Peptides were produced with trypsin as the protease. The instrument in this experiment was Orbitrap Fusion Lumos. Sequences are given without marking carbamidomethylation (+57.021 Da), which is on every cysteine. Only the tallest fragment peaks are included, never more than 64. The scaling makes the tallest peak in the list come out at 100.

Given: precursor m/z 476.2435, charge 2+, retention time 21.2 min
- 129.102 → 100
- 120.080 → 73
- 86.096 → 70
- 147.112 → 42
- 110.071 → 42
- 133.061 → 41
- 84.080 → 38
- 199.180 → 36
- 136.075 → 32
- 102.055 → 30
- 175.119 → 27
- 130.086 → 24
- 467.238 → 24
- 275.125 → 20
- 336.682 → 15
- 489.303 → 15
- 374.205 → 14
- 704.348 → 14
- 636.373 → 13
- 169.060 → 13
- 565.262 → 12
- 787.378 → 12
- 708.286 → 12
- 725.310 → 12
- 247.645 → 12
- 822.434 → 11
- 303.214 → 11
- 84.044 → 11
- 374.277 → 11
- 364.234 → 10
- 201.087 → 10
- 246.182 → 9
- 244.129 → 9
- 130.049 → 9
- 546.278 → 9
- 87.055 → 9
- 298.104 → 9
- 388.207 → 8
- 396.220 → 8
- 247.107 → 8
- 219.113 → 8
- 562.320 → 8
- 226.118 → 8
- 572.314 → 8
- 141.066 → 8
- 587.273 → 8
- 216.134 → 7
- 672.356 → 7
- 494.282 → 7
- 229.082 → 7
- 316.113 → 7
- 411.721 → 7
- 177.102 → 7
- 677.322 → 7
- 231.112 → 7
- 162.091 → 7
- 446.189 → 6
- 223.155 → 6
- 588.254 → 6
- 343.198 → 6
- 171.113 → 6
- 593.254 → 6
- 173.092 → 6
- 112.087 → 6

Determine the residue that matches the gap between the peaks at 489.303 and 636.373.
Observed 147.070, residue mass 147.068, matched to phenylalanine (F).

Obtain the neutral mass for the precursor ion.
The calculation (m/z − 1.00728) × 2 returns 950.472 Da.

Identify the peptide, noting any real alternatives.
EGEFDKVK
Confidence in the match: 99%

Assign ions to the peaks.
y(1)-H2O: 129.102
imm(F): 120.080
y(1): 147.112
imm(K-NH3): 84.080
a(1): 102.055
y(1)-NH3: 130.086
p-H2O++: 467.238
y(4): 489.303
y(6)-H2O++: 374.205
y(5): 636.373
b(2)-H2O: 169.060
y(7): 822.434
imm(E-H2O): 84.044
y(3): 374.277
y(2): 246.182
b(3)-H2O: 298.104
b(3): 316.113
y(7)++: 411.721
int(DKV): 343.198

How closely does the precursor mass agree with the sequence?
Theory gives m/z 476.2427; the error is then +1.6 ppm.